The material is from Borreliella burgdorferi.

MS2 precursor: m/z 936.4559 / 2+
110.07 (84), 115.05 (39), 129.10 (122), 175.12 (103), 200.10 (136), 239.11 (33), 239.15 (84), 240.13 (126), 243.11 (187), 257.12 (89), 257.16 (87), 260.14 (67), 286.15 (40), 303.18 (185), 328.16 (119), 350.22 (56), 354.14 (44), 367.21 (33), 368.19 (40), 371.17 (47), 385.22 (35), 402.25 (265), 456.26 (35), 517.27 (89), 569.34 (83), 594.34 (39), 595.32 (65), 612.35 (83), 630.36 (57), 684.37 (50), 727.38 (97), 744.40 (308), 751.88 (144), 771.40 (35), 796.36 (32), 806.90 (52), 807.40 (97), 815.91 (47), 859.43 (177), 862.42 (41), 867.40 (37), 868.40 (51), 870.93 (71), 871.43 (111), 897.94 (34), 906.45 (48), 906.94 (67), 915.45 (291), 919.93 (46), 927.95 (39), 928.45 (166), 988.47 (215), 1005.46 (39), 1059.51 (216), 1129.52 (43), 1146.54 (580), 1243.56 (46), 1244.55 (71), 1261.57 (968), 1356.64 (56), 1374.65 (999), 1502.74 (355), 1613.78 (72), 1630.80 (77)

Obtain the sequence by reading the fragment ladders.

Precursor m/z 936.4559 at 2+ works out to 1870.897 Da neutral mass.

y series, reading in from the C-terminus, initial value water plus a proton (19.018):
y1 175.12: +156.10 = R
y2 303.18: +128.06 = Q
y3 402.25: +99.07 = V
y4 517.27: +115.02 = D
y5 630.36: +113.09 = L/I
y6 744.40: +114.04 = N
y7 859.43: +115.03 = D
y8 988.47: +129.04 = E
y9 1059.51: +71.04 = A
y10 1146.54: +87.03 = S
y11 1261.57: +115.03 = D
y12 1374.65: +113.08 = L/I
y13 1502.74: +128.09 = K
y14 1630.80: +128.06 = Q
Delta mass, final y ion to intact peptide (MH+): 241.10 = a stretch of undetermined residues

These singly charged ions give only part of the sequence: (241.10 Da)QKLDSAEDNLDVQR. Leu and Ile weigh the same, so both are written L.

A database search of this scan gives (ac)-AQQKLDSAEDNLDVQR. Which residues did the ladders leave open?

241.10: (ac)-AQ, 241.106 by calculation
Calculated mass 1870.902 Da; observed 1870.897 Da.

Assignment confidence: 99%
Fragment annotation:
- 175.12: y1
- 303.18: y2
- 402.25: y3
- 517.27: y4
- 630.36: y5
- 744.40: y6
- 859.43: y7
- 988.47: y8
- 1059.51: y9
- 1146.54: y10
- 1261.57: y11
- 1374.65: y12
- 1502.74: y13
- 751.88: y13++
- 1630.80: y14
- 815.91: y14++
- 286.15: y2-NH3
- 385.22: y3-NH3
- 612.35: y5-H2O
- 727.38: y6-NH3
- 1129.52: y10-NH3
- 1243.56: y11-H2O
- 1244.55: y11-NH3
- 1356.64: y12-H2O
- 1613.78: y14-NH3
- 806.90: y14-H2O++
- 807.40: y14-NH3++
- 870.93: y15-H2O++
- 871.43: y15-NH3++
- 927.95: precursor-NH3++
- 257.12: internal QQ
- 257.16: internal QK